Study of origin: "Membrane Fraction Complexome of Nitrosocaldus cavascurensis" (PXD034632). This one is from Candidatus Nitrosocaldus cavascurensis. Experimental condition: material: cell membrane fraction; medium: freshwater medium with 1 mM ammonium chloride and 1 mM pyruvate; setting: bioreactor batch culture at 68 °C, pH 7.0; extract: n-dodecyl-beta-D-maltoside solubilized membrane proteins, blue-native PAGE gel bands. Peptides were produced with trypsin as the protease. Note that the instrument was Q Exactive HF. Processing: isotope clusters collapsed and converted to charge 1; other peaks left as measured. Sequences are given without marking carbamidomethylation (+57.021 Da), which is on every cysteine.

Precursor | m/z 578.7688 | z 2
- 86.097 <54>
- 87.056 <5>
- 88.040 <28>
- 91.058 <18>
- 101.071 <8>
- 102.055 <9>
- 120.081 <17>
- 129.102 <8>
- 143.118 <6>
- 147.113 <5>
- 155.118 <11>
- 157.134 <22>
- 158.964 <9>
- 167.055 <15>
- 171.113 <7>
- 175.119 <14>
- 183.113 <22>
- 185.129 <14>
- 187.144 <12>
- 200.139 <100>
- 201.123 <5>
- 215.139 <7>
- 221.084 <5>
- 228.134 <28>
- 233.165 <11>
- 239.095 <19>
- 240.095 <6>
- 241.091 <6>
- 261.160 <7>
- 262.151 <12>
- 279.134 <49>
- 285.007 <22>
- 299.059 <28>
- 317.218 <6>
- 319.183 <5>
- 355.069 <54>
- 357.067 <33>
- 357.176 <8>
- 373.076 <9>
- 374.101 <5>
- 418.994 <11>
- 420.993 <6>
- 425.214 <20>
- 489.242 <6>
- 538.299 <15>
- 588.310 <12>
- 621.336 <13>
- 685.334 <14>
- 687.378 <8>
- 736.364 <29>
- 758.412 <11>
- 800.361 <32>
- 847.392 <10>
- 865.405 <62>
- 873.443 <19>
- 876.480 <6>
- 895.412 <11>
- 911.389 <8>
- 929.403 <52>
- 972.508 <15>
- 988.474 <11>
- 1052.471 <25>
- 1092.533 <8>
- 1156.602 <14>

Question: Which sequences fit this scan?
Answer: NLEDM[Oxidation]LYSR - 0.99

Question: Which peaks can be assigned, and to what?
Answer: [(200.139, "a2"), (865.405, "y7-64"), (86.097, "Imm-L/I"), (929.403, "y7"), (800.361, "y6"), (736.364, "y6-64"), (88.040, "Imm-D"), (228.134, "b2"), (425.214, "y3"), (538.299, "y4"), (175.119, "y1"), (685.334, "y5"), (621.336, "y5-64"), (262.151, "y2"), (102.055, "Imm-E"), (357.176, "b3"), (911.389, "y7-18"), (87.056, "a1")]